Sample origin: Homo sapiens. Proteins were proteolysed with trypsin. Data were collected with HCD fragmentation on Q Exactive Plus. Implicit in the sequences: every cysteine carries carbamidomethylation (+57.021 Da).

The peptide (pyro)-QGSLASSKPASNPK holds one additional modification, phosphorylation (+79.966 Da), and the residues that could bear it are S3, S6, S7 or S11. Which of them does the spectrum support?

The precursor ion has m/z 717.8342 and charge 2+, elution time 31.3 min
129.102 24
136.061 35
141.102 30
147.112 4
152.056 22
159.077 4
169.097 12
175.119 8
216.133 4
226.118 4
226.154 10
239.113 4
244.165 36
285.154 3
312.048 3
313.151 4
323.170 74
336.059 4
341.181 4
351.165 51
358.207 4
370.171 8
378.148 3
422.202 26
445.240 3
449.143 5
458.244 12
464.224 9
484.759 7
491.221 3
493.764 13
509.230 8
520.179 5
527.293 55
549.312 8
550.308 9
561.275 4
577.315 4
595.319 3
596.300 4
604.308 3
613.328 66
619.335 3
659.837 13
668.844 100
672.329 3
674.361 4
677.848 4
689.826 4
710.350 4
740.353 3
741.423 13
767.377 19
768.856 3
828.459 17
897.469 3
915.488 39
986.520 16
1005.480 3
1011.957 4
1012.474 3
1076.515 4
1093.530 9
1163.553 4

So it is S3: (pyro)-QGS(ph)LASSKPASNPK. y10^2 at 493.764, y9 at 915.488 and y10 at 986.520: consistent with S3, not with S6. A fit to y8 at 828.459, y9 at 915.488 and y10 at 986.520 is obtained with S3 and not with S7. With the modification on S3 there is a fit to y8 at 828.459, y9 at 915.488 and y10 at 986.520; with it on S11 there is not.

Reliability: high
Labelled peaks: 129.102: y1-H2O | 141.102: internal-PA-CO | 147.112: y1 | 159.077: internal-AS | 169.097: internal-PA | 216.133: internal-SK | 226.154: y2-H2O | 244.165: y2 | 336.059: b3 | 341.181: y3-NH3 | 351.165: b4-H3PO4 | 358.207: y3 | 370.171: internal-PASN | 422.202: b5-H3PO4 | 445.240: y4 | 449.143: b4 | 458.244: y9^2 | 484.759: y10-H2O^2 | 493.764: y10^2 | 509.230: b6-H3PO4 | 520.179: b5 | 550.308: y11^2 | 595.319: y6-H2O | 596.300: y6-NH3 | 613.328: y6 | 668.844: prec-H3PO4^2 | 741.423: y7 | 828.459: y8 | 897.469: y9-H2O | 915.488: y9 | 986.520: y10 | 1093.530: b12-H3PO4